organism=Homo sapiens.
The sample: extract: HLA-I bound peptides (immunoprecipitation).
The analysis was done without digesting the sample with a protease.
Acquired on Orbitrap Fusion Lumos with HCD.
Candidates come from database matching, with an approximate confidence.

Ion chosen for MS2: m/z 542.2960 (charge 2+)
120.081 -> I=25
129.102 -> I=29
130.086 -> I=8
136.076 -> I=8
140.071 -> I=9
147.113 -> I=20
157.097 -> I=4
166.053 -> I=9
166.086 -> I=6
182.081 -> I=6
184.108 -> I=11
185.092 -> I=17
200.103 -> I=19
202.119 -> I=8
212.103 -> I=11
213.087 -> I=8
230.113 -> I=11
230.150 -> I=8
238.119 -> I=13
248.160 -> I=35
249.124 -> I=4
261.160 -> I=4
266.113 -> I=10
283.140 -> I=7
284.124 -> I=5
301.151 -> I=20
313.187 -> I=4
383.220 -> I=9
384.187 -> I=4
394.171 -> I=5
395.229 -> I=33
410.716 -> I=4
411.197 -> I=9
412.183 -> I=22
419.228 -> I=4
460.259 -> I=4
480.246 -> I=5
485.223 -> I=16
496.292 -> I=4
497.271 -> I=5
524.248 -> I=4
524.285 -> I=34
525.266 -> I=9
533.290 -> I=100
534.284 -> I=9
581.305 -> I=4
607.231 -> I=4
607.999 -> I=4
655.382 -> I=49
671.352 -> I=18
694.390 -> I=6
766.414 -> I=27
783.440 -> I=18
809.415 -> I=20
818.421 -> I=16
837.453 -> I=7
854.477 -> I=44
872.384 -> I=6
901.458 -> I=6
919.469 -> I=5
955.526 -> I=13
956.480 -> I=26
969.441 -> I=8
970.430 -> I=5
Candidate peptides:
1) QTAQIFFTK, 0.99
Modifications: none; Elemental formula: C51H78N12O14; Mass error: +1.3 ppm; Explained intensity: 73%; Cleavages seen: 7 of 8; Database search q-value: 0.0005; Protein: SPRY domain-containing protein 3 (SPRYD3, Q8NCJ5); Precursor neutral mass: 1082.577 Da
Matched peaks: imm. F (120.081), y(1)-H2O (129.102), y(1)-NH3 (130.086), y(1) (147.113), AQ internal (200.103), a(2) (202.119), b(2)-H2O (212.103), b(2)-NH3 (213.087), b(2) (230.113), y(2)-H2O (230.150), y(2) (248.160), FT internal (249.124), IF internal (261.160), b(3)-H2O (283.140), b(3)-NH3 (284.124), b(3) (301.151), AQI internal (313.187), y(6)-H2O++ (383.220), y(3) (395.229), b(4)-H2O (411.197), b(4)-NH3 (412.183), y(7)-NH3++ (419.228), AQIF internal (460.259), b(5)-H2O (524.285), b(5)-NH3 (525.266), parent-H2O++ (533.290), y(5) (655.382), b(6)-H2O (671.352), y(6)-NH3 (766.414), y(6) (783.440), b(7)-H2O (818.421), y(7)-NH3 (837.453), y(7) (854.477), b(8)-H2O (919.469), y(8) (955.526)